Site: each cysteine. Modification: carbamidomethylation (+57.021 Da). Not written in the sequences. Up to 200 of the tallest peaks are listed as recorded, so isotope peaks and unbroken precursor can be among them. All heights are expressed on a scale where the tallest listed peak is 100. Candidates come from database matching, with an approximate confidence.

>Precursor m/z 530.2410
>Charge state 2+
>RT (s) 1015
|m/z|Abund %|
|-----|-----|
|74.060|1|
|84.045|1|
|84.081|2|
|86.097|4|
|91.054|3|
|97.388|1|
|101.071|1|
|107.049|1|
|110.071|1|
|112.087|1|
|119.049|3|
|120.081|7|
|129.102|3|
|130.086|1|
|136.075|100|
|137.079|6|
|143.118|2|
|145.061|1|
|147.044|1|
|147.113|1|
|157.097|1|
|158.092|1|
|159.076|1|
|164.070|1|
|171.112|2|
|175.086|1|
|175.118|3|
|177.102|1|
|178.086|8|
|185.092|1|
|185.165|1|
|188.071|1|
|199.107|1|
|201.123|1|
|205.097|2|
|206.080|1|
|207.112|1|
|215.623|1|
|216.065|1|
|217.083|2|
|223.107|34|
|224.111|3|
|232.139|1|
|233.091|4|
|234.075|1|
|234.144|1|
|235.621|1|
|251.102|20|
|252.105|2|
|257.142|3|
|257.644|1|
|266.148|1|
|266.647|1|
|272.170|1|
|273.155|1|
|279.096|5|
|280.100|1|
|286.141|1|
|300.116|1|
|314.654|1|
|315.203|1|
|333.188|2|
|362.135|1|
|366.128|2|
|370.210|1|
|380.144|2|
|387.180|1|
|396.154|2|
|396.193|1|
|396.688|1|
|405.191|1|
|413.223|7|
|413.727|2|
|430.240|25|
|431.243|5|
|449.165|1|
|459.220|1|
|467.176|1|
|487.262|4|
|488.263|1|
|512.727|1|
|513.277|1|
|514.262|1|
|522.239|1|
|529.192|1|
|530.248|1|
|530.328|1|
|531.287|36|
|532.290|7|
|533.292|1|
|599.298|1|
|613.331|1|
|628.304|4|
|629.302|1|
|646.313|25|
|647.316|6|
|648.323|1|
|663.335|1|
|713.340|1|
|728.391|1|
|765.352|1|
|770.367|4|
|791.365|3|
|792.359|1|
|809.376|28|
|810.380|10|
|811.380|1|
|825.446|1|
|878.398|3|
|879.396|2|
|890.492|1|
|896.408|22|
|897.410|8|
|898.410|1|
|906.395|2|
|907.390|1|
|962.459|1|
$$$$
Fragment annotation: 175.118 y(1)+, 232.139 y(2)+, 333.188 y(3)+, 430.240 y(4)+, 215.623 y(4)++, 266.148 y(5)++, 646.313 y(6)+, 809.376 y(7)+, 405.191 y(7)++, 896.408 y(8)+, 251.102 b(2)+, 158.092 y(1)-NH3+, 207.112 y(4)-NH3++, 513.277 y(5)-H2O+, 514.262 y(5)-NH3+, 257.142 y(5)-H2O++, 628.304 y(6)-H2O+, 314.654 y(6)-H2O++, 791.365 y(7)-H2O+, 878.398 y(8)-H2O+, 233.091 b(2)-H2O+, 396.154 b(3)-H2O+, 223.107 a(2)+, 159.076 TG internal, 171.112 TP-CO internal, 199.107 TP internal, 217.083 DT internal, 279.096 YD internal, 362.135 YDT-H2O internal, 366.128 SYD internal, 380.144 YDT internal, 467.176 SYDT internal, 74.060 imm. T, 112.087 imm. R-NH3, 136.075 imm. Y, 137.079 imm. Y 13C, 224.111 a(2)+ 13C, 252.105 b(2)+ 13C, 257.644 y(5)-H2O++ 13C, 266.647 y(5)++ 13C, 280.100 YD internal 13C, 431.243 y(4)+ 13C, 629.302 y(6)-H2O+ 13C, 647.316 y(6)+ 13C, 648.323 y(6)+ 13C2, 810.380 y(7)+ 13C, 811.380 y(7)+ 13C2, 879.396 y(8)-H2O+ 13C, 897.410 y(8)+ 13C, 898.410 y(8)+ 13C2
Plausible peptides:
  YSYDTPTGR: very strong
PTMs: none
Formula: C46H66N12O17
Theoretical neutral mass: 1058.4669 Da
Error: +0.5 ppm
Cleavages seen: 8 of 8
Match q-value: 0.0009

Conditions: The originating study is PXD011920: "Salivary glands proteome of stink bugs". The protease here was trypsin. Data acquired on Q Exactive Plus.